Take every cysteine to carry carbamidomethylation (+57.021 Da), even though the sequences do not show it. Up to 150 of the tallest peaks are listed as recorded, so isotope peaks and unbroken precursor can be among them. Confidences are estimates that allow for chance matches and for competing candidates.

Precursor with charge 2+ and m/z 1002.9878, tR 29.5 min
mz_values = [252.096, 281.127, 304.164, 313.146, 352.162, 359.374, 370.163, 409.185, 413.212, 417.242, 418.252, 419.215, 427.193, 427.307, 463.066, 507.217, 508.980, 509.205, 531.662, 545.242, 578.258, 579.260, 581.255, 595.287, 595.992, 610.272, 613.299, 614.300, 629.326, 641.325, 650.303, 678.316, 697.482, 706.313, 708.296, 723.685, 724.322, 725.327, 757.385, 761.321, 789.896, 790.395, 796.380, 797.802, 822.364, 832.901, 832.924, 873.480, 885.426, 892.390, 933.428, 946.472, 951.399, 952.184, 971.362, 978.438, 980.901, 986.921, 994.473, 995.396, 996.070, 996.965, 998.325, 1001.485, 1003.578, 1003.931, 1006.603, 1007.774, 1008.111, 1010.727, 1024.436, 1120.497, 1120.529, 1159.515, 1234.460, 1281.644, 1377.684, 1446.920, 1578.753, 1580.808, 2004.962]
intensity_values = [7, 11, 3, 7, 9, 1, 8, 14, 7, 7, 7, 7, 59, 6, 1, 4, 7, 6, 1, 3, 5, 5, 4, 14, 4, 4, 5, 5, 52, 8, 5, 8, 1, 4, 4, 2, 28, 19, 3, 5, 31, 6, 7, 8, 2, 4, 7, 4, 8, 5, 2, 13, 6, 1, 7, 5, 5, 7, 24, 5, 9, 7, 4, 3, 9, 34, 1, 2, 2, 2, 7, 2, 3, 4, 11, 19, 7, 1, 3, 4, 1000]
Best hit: GGPSQPAEPALDGAQPDIER (60%)
Identified fragments:
| m/z | ion |
|---|---|
| 281.127 | b4-H2O |
| 304.164 | y2 |
| 409.185 | b5-H2O |
| 417.242 | y3 |
| 427.193 | b5 |
| 507.217 | b6-NH3 |
| 578.258 | b7-NH3 |
| 595.287 | b7 |
| 629.326 | y5 |
| 641.325 | y12²⁺ |
| 706.313 | b8-H2O |
| 724.322 | b8 |
| 725.327 | b8 M+1 |
| 757.385 | y6 |
| 789.896 | y15²⁺ |
| 790.395 | y15²⁺ M+1 |
| 994.473 | parent-NH3²⁺ |
| 1120.529 | b12 |
| 1281.644 | y12 |
| 1578.753 | y15 |
| 2004.962 | parent |

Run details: The specimen is from Caulobacter vibrioides NA1000. Experimental condition: strain: NA1000; medium: PYE. Cleavage enzyme: trypsin. Which instrument? timsTOF Pro.